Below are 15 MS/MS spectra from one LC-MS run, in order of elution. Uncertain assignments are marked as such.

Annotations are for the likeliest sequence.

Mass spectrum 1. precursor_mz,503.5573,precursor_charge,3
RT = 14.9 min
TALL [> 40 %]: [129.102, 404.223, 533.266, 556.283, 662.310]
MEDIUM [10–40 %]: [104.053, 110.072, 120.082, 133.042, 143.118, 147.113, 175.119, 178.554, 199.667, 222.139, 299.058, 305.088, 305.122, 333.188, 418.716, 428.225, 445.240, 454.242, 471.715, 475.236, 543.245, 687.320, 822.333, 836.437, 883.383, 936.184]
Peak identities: y1 +R at 175.119 | y3 +GT at 333.188 | y4 +A at 404.223 | y5 +E at 533.266 | y6 +E at 662.310 | y7 +C(cam) at 822.333 | b4 at 428.225 | b5 +Q at 556.283 | b6 +M at 687.320 | immonium M at 104.053 | immonium C(cam) at 133.042
Plausible peptides: {"RAAEQMC(cam)EEAGTR": "confident, 99%"}
Bonds covered: 8 of 12 | Organism: Psylliodes chrysocephalus | Precursor neutral mass: 1507.650 Da

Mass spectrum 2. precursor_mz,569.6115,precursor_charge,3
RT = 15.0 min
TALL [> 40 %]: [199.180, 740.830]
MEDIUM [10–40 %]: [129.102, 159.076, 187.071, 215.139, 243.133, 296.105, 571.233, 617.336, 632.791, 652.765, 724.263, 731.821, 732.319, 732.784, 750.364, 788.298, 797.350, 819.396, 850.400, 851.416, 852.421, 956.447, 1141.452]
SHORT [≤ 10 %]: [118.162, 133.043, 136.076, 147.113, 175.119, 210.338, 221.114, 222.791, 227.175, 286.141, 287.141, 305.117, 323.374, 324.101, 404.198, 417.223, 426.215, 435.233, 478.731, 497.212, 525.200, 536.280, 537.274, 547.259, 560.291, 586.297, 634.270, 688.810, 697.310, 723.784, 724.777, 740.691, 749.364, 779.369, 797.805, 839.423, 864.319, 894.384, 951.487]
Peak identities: y1 +R at 175.119 | y3 +NQ at 417.223 | y5 +SI at 617.336 | y7 +SD at 819.396 | y8 +H at 956.447 | y8^2 at 478.731 | y9^2 +H at 547.259 | y11^2 +GN at 632.791 | y12^2 +E at 697.310 | y13^2 +S at 740.830 | b2 +LI at 227.175 | y13-H2O^2 at 731.821 | y13-NH3^2 at 732.319 | a2 at 199.180
Plausible peptides: {"LISEGNHHSDSINQR": "confident, 99%"}
Bonds covered: 9 of 14 | Organism: Psylliodes chrysocephalus | Precursor neutral mass: 1705.813 Da

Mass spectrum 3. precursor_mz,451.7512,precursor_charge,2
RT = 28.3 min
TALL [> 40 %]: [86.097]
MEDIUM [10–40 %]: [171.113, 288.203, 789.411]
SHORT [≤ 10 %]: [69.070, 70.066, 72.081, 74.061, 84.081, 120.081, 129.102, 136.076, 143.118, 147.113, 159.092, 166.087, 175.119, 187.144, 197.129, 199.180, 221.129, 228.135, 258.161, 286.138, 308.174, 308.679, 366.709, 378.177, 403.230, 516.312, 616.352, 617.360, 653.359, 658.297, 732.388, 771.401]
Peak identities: y1 +R at 175.119 | y2 +L at 288.203 | y5 +SLE at 617.360 | y6 +D at 732.388 | y7 +G at 789.411 | b2 +LG at 171.113 | b3 +D at 286.138 | y7-H2O at 771.401 | a2 at 143.118 | immonium L/I at 86.097
Plausible peptides: {"LGDSLELR": "leaning, 80%", "other": "doubtful, 20%"}
Precursor neutral mass: 901.488 Da

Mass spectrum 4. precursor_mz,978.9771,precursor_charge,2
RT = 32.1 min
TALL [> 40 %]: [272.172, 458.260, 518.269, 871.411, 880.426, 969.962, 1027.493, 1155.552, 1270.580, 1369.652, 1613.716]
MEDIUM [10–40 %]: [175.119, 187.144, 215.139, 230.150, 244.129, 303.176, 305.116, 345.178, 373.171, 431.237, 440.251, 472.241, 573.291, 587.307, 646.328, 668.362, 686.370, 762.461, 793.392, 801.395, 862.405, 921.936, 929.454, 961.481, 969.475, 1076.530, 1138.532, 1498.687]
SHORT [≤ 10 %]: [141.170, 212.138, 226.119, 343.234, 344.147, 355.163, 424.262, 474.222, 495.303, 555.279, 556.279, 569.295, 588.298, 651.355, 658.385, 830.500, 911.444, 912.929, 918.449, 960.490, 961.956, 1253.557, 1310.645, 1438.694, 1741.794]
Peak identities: -
Plausible peptides: unknown
Precursor neutral mass: 1955.940 Da
Seems to contain ions of: LTKDEVDQFSFQSQQR [z=2] - y1 at 175.119 | b2 at 215.139 | y2 at 303.176 | b3 at 343.234 | y3 at 431.237 | b4 at 458.260 | y4 at 518.269 | b5 at 587.307 | y5 at 646.328 | b6 at 686.370 | y6 at 793.392 | b7 at 801.395 | y7 at 880.426 | b8 at 929.454 | y8 at 1027.493 | b9 at 1076.530 | y9 at 1155.552 | y10 at 1270.580 | y11 at 1369.652 | b12 at 1438.694 | y12 at 1498.687 | y13 at 1613.716

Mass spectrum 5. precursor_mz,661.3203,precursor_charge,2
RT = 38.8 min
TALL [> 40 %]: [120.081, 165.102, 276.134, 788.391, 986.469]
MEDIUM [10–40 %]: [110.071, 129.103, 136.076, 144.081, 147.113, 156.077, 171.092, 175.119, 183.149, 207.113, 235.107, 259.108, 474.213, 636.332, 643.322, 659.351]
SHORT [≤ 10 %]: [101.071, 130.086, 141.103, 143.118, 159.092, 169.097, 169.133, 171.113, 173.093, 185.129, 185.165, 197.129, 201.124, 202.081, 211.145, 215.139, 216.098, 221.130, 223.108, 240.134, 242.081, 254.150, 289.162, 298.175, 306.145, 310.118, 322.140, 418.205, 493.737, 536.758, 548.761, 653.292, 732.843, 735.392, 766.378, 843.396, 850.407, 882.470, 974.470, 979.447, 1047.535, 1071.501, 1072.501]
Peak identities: -
Plausible peptides: unassigned
Precursor neutral mass: 1320.626 Da

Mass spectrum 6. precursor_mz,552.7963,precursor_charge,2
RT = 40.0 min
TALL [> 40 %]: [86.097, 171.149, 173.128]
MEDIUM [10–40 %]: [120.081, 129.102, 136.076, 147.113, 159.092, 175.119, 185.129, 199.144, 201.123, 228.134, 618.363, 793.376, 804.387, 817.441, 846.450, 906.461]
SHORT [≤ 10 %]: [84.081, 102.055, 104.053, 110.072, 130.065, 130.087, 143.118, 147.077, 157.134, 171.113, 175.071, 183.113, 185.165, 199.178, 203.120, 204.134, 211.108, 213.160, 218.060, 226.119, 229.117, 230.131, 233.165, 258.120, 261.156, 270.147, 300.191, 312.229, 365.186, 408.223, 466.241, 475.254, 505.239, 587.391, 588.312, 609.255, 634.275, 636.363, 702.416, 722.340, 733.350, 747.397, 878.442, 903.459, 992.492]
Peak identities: y1 +K at 147.113 | y2 +G at 204.134 | y4 +WD at 505.239 | y5 +E at 634.275 | y6 +V at 733.350 | y7 +A at 804.387 | y8 +V at 903.459 | b2 +SI at 201.123 | b3 +V at 300.191 | y1-H2O at 129.102 | y1-NH3 at 130.087 | b2-H2O at 183.113 | a2 at 173.128 | immonium K-NH3 at 84.081 | immonium L/I at 86.097 | immonium E at 102.055 | immonium W at 159.092
Plausible peptides: {"SIVAVEWDGK as its M+1 isotope": "leaning, 80%", "other": "doubtful, 20%"}
Precursor neutral mass: 1103.578 Da (M+1 peak)
Probable co-eluting peptide: VVLALDESMK [z=2] - b2 at 199.144 | b3 at 312.229 | y3 at 365.186 | y5 at 609.255 | y6 at 722.340 | y7 at 793.376 | y8 at 906.461

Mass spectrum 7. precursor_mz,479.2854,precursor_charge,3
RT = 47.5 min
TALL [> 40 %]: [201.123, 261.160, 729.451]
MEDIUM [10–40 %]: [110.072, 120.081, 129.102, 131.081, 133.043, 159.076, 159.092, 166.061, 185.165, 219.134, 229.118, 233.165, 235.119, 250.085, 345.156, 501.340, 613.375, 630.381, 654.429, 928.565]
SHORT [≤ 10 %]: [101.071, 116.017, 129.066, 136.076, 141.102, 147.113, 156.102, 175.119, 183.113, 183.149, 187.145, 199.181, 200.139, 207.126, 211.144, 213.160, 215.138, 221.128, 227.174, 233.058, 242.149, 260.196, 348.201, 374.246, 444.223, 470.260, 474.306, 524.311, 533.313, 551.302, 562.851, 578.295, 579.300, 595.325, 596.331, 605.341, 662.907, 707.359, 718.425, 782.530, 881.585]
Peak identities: -
Plausible peptides: unidentified
Precursor neutral mass: 1434.834 Da

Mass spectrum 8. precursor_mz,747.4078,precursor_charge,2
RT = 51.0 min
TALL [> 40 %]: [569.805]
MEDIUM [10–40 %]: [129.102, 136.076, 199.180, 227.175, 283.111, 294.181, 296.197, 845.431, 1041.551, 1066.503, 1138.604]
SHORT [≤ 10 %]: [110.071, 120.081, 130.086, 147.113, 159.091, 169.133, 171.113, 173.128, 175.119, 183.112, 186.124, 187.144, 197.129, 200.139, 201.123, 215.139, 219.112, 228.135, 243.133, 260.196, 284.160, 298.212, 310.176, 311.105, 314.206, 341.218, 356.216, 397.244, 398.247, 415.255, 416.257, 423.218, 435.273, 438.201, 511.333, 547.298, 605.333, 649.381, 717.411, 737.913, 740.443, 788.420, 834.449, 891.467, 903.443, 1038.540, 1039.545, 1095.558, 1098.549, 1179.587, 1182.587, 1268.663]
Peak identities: y1 +R at 175.119 | y7 at 845.431 | y7^2 at 423.218 | y9 +PV at 1041.551 | y10 +P at 1138.604 | y10^2 at 569.805 | b2 +IL at 227.175 | b3 +E at 356.216 | a2 at 199.180 | int(PV-CO) at 169.133 | int(TL-CO) at 187.144 | int(PV) at 197.129 | int(TL) at 215.139 | int(LE) at 243.133 | int(PPV) at 294.181
Plausible peptides: {"ILEPPVPTLC(cam)AQR": "tentative, 55%", "other": "tentative, 45%"}
Precursor neutral mass: 1492.801 Da
Probable co-eluting peptide: VTILYDGENVELK [z=2] - y1 at 147.113 | b2 at 201.123 | y2 at 260.196 | b3 at 314.206 | y8 at 903.443 | y9 at 1066.503 | y10 at 1179.587

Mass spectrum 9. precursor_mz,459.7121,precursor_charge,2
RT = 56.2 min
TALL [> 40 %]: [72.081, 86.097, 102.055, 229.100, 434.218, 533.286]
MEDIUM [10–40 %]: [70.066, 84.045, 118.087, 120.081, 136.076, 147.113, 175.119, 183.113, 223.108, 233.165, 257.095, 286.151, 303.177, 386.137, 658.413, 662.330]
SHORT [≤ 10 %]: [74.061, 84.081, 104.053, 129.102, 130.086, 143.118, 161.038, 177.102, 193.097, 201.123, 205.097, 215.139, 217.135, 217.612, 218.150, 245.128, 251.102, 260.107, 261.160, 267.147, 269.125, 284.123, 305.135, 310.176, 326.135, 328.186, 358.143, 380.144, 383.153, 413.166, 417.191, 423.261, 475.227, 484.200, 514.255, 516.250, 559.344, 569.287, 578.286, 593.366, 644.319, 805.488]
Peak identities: -
Plausible peptides: unidentified
Precursor neutral mass: 917.410 Da

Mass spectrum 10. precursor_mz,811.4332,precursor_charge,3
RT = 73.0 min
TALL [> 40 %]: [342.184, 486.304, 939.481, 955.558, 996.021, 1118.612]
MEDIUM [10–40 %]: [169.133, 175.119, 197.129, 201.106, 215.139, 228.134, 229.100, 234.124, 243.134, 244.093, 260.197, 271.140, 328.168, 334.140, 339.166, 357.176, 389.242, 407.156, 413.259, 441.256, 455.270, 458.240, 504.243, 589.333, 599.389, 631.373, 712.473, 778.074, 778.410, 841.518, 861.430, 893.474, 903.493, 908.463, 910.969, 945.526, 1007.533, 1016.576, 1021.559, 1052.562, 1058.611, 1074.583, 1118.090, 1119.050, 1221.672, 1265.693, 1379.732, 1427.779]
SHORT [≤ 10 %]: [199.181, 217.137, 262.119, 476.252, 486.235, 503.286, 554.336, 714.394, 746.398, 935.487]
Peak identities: -
Plausible peptides: unknown
Precursor neutral mass: 2431.278 Da

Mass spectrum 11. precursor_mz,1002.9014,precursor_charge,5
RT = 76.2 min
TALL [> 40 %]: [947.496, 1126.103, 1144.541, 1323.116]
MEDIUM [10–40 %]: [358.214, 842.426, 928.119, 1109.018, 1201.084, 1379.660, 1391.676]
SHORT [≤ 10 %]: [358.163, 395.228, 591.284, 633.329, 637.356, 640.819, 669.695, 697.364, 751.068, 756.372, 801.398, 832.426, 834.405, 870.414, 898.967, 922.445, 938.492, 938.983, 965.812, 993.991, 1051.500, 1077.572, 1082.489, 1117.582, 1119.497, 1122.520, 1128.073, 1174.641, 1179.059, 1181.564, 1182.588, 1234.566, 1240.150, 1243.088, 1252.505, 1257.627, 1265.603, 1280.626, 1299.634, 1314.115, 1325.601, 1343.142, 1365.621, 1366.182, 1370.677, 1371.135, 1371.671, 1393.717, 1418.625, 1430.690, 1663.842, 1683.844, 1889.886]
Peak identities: -
Plausible peptides: no peptide assigned
Precursor neutral mass: 5009.471 Da

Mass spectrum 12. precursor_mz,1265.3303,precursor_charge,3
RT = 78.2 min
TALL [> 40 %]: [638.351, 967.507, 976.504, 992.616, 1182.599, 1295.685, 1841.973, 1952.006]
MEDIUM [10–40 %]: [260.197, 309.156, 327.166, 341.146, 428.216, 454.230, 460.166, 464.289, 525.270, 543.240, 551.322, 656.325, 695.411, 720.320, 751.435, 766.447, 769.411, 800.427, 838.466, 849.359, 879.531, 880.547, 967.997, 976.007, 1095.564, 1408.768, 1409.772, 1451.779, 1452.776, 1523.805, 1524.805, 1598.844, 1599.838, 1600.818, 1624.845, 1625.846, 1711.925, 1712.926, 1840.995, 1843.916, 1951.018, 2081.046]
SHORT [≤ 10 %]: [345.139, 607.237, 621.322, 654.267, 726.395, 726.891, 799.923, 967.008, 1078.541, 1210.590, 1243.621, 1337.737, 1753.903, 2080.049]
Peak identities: -
Plausible peptides: unassigned
Precursor neutral mass: 3792.969 Da

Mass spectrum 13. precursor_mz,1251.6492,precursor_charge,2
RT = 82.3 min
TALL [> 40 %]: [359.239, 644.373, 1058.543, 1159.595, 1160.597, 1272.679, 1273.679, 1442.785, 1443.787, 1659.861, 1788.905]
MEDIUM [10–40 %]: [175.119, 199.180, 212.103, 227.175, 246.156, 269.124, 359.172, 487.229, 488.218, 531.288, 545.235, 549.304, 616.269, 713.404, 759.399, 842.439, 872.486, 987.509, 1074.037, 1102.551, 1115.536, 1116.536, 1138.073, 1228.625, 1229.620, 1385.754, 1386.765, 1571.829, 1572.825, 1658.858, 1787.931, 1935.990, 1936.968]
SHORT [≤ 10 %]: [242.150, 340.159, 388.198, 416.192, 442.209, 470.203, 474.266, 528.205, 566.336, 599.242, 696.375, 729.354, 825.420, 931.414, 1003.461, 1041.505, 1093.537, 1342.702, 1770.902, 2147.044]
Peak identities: -
Plausible peptides: unidentified
Precursor neutral mass: 2501.284 Da

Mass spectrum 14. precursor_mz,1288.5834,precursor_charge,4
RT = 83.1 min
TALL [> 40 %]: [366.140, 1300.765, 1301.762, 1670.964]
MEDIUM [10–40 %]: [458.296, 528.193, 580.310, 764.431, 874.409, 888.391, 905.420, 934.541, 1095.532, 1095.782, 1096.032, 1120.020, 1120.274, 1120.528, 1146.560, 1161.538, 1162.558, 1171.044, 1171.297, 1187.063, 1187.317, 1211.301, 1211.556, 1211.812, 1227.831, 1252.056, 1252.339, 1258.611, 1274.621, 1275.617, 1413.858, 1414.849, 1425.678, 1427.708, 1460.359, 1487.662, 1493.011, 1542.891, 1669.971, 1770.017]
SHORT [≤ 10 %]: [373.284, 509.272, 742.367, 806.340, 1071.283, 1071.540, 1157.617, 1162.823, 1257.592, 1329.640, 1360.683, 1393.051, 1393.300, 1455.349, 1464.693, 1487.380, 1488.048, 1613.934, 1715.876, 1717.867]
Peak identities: -
Plausible peptides: no confident match
Precursor neutral mass: 5150.304 Da

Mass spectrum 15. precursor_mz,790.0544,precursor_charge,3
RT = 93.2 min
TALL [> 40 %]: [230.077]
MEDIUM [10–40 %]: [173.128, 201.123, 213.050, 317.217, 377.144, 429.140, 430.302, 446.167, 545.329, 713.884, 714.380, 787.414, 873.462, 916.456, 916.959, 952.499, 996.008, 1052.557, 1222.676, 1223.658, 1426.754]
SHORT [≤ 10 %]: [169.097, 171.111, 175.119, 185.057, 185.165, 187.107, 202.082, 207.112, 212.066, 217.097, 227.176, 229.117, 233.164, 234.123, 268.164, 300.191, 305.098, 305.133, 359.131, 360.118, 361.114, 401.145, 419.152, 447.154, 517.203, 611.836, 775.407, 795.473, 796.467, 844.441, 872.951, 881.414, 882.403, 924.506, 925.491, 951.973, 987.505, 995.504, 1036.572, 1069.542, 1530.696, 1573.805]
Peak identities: -
Plausible peptides: none found
Precursor neutral mass: 2367.141 Da

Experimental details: Species: Psylliodes chrysocephalus. Sample conditions: material: whole body, adult females (pool of 4). The digest was prepared with trypsin. Note that the data were acquired on Q Exactive with HCD fragmentation.